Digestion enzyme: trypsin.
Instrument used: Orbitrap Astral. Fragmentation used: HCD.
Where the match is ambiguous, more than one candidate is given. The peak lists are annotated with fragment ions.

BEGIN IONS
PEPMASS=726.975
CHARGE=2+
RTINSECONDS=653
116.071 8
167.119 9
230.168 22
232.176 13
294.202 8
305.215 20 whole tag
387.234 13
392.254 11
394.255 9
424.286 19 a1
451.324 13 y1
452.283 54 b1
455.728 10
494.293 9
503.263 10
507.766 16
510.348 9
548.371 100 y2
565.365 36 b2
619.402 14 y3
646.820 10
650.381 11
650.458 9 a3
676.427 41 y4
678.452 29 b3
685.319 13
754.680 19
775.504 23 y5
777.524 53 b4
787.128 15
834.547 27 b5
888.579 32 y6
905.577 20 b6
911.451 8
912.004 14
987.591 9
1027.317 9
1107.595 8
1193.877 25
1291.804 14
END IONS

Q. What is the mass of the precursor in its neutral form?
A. 1451.935 Da, which is the difference m/z − 1.00728 multiplied by 2.

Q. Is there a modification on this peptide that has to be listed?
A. Yes, the peptide is modified: a TMTpro tag on the N-terminus and a TMTpro tag on K8.

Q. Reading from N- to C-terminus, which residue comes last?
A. That is lysine (K).

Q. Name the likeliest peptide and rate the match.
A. [TMTpro]-FLLVGAPK[TMTpro]
Confidence: 0.99

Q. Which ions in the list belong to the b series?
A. b1, b2, b3, b4, b5 and b6.

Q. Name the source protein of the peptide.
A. Integrin alpha-V (ITGAV, P06756), residues 65 to 72.

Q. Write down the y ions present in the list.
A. y1, y2, y3, y4, y5 and y6.

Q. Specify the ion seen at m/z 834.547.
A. That peak, m/z 834.547, is b5: the first 5 residues (FLLVG), charge 1+.